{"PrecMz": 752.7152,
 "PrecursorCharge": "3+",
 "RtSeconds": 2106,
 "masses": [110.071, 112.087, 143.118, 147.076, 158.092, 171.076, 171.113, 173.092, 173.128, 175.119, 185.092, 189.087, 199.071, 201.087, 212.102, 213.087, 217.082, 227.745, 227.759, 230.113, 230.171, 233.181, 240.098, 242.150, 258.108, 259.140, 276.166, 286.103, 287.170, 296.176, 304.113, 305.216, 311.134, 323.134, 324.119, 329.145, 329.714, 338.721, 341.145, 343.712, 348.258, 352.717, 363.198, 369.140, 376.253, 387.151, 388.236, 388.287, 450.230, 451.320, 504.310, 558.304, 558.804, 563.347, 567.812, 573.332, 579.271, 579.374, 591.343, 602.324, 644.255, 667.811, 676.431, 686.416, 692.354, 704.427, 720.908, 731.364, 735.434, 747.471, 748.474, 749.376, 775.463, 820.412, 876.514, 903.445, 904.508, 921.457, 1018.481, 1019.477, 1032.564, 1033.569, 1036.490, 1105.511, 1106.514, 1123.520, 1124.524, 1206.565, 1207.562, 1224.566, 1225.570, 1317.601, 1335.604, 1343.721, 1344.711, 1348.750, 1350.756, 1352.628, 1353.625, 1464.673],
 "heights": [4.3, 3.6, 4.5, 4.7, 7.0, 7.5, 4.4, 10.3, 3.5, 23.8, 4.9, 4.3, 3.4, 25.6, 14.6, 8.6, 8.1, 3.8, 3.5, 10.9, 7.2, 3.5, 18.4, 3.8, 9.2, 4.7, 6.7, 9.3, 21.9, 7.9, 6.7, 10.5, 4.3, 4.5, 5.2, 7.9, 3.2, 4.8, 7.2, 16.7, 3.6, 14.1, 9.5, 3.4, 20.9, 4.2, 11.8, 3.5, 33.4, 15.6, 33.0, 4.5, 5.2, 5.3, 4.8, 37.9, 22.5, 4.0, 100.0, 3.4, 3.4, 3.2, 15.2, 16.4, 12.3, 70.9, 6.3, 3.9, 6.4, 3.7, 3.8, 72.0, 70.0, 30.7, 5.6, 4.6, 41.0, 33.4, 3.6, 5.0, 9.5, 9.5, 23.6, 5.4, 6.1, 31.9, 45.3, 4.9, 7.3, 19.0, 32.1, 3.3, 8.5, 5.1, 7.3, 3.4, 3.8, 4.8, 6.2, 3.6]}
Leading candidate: [+304.2071]-AQSLAEQTSDTAGLESSTR
Confidence in the match: firm
Molecular formula: C85[13C]7H155N25[15N]2O38
Precursor error: +1.6 ppm
Share of listed intensity explained: 75%
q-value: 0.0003
Observed mass: 2255.124 Da
Residues whose order the peaks leave open: none
What each peak is: 112.087 immonium R-NH3, 143.118 int. GL-CO, 158.092 y1-NH3, 171.076 int. TS-H2O, 171.113 int. GL, 173.092 int. TA, 175.119 y1, 189.087 int. TS, 199.071 int. DT-H2O, 201.087 int. AE, 212.102 int. QT-H2O, 217.082 int. DT, 230.113 int. QT, 240.098 int. EQ-H2O, 242.150 int. AGL, 258.108 int. EQ, 259.140 y2-NH3, 276.166 y2, 286.103 int. TSD-H2O, 304.113 int. TSD, 305.216 tag ion, 311.134 int. AEQ-H2O, 329.145 int. AEQ, 348.258 a1, 363.198 y3, 376.253 b1, 450.230 y4, 504.310 b2, 563.347 a3, 573.332 b3-H2O, 579.271 y5, 591.343 b3, 667.811 y13-H2O(2+), 676.431 a4, 686.416 b4-H2O, 692.354 y6, 704.427 b4, 731.364 y7-H2O, 747.471 a5, 749.376 y7, 775.463 b5, 820.412 y8, 876.514 a6, 903.445 y9-H2O, 904.508 b6, 921.457 y9, 1018.481 y10-H2O, 1032.564 b7, 1033.569 b7 M+1, 1036.490 y10, 1105.511 y11-H2O, 1106.514 y11-H2O M+1, 1123.520 y11, 1206.565 y12-H2O, 1224.566 y12, 1335.604 y13-NH3, 1352.628 y13, 1353.625 y13 M+1

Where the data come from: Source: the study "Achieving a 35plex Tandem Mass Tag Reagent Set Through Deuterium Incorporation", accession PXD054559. Taxon: Homo sapiens. Digestion: trypsin. MS/MS fragmentation: HCD.